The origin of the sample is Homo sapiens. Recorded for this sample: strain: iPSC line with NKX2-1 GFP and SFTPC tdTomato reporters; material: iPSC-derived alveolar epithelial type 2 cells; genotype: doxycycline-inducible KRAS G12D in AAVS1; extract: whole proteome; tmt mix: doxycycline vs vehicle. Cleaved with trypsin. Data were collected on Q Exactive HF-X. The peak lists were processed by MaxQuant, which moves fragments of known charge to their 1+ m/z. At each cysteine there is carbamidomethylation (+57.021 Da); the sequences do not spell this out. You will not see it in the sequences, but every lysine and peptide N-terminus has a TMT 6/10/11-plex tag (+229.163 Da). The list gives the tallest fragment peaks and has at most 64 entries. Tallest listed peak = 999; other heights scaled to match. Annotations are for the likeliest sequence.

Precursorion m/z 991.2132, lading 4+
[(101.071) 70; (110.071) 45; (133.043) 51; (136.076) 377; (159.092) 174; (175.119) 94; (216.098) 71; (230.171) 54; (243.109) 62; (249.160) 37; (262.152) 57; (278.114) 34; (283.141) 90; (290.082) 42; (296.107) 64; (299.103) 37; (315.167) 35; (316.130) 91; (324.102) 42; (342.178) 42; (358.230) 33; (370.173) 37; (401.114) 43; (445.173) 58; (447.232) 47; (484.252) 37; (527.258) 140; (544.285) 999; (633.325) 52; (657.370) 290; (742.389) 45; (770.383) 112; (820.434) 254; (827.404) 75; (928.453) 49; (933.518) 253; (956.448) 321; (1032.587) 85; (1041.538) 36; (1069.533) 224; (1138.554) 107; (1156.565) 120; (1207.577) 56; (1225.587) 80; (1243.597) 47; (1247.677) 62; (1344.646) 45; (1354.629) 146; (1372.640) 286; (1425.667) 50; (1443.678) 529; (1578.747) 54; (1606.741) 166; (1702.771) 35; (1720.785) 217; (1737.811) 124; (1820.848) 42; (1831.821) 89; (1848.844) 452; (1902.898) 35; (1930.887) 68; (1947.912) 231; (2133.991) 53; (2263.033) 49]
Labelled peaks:
175.119	y1 +R
262.152	y2 +S
447.232	y4 +GQ
544.285	y5 +P
657.370	y6 +L
820.434	y7 +Y
933.518	y8 +L
1032.587	y9 +V
1247.677	y11 +SQ
358.230	b1 +Q
633.325	b4 +GMS
770.383	b5 +H
827.404	b6 +G
956.448	b7 +E
1069.533	b8 +L
1156.565	b9 +S
1243.597	b10 +S
1372.640	b11 +E
1443.678	b12 +A
1606.741	b13 +Y
1720.785	b14 +N
1848.844	b15 +Q
1947.912	b16 +V
2133.991	b17 +W
2263.033	b18 +E
527.258	y5-NH3
1138.554	b9-H2O
1225.587	b10-H2O
1354.629	b11-H2O
1425.667	b12-H2O
1702.771	b14-H2O
1831.821	b15-NH3
1930.887	b16-NH3
742.389	a5
928.453	a7
1041.538	a8
1344.646	a11
1578.747	a13
1820.848	a15
216.098	int(SQ)
243.109	int(NQ)
278.114	int(YN)
283.141	int(PGQ)
290.082	int(EC)
296.107	int(CY-CO)
315.167	int(SQV)
316.130	int(WE)
324.102	int(CY)
342.178	int(NQV)
370.173	int(PGQS)
445.173	int(WEE)
101.071	immonium Q
110.071	immonium H
133.043	immonium C(cam)
136.076	immonium Y
159.092	immonium W
230.171	tag ion
Putative peptide: QGMSHGELSSEAYNQVWEECYSQVLYLPGQSR
Estimated confidence: 99%
Calculated monoisotopic mass: 3960.8250 Da; Precursor error: -0.3 ppm; Explained intensity: 95%; Protein: Cell division cycle 5-like protein (CDC5L, Q99459); Organism: Homo sapiens; Order taken from the database: G2-S4, E19-Y21, S22-Q23, G29-Q30